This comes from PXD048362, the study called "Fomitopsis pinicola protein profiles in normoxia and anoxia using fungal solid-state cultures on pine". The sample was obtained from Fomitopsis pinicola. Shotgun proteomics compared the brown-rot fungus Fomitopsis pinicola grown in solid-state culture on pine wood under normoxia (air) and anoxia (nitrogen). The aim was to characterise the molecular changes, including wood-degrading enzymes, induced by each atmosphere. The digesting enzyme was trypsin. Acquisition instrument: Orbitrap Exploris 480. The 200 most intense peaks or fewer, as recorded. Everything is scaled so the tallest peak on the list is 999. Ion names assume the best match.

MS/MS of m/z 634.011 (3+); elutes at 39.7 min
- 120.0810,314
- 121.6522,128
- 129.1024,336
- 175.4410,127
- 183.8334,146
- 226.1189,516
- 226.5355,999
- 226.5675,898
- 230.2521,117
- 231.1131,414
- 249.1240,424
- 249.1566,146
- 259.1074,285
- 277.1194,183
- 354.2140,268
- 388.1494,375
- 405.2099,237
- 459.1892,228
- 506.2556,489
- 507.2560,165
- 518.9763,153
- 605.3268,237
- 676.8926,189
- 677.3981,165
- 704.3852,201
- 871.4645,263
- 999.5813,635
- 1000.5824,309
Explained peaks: y5 (405.2099), y6 (506.2556), y7 (605.3268), y8 (704.3852), y11 (999.5813), y14++ (676.8926), b2 (277.1194), y1-H2O (129.1024), b2-H2O (259.1074), b3-H2O (388.1494), b4-H2O (459.1892), a2 (249.1240), int(PQ) (226.1189), int(PQK) (354.2140), imm. F (120.0810), y6 13C (507.2560), y14++ 13C (677.3981), y11 13C (1000.5824)
Likeliest peptide: EFEAAPQKPVVVVTGGSGK, probability 0.90
Modifications: none
Chemical formula: C85H138N22O27
Share of listed intensity explained: 62%
Bonds covered: 7 of 18
Protein match: NAD-binding protein (FOMPIDRAFT_50484, S8F9A1)
Location: 19-37
Termini: one end was not made by the enzyme
Stretches of unproven order: E1-F2, E3-A5, P6-K8, P9-V11, G15-K19